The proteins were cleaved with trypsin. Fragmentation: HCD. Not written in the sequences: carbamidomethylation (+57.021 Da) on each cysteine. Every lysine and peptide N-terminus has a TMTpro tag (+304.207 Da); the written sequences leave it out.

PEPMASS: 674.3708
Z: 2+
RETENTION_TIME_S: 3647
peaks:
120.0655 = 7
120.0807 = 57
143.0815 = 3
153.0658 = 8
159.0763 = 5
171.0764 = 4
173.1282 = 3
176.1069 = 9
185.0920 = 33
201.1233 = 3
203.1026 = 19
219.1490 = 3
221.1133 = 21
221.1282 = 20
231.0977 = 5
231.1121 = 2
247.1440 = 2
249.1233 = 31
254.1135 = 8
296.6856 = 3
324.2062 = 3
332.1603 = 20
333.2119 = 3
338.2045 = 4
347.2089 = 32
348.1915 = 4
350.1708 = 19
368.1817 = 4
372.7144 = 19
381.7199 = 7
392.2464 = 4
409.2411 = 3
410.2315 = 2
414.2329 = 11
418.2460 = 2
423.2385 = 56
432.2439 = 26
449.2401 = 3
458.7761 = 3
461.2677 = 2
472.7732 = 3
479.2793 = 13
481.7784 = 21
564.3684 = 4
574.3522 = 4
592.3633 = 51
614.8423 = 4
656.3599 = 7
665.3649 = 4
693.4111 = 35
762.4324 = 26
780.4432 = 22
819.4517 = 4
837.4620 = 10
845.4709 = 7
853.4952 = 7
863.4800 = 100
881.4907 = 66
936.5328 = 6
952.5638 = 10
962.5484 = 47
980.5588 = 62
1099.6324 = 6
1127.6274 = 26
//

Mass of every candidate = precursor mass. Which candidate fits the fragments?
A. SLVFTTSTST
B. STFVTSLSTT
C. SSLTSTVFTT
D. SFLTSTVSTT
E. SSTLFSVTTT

C: SSLTSTVFTT. Matched b and y ion counts: 2 for A, 4 for B, 11 for C, 4 for D and 6 for E.

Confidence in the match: very high, 99%
Explained peaks:
y1: 120.07
imm. F: 120.08
int. SL-CO: 173.13
int. SL: 201.12
y2-H2O: 203.10
int. VF-CO: 219.15
y2: 221.11
int. FT-CO: 221.13
int. FT-H2O: 231.11
int. VF: 247.14
int. FT: 249.12
int. TVF: 348.19
y3-H2O: 350.17
y3: 368.18
b1: 392.25
y4-H2O: 449.24
b2-H2O: 461.27
b2: 479.28
a3: 564.37
b3-H2O: 574.35
b3: 592.36
parent-H2O++: 665.36
b4: 693.41
b5-H2O: 762.43
b5: 780.44
a6: 853.50
b6-H2O: 863.48
b6: 881.49
a7: 952.56
b7-H2O: 962.55
b7: 980.56
a8: 1099.63
b8: 1127.63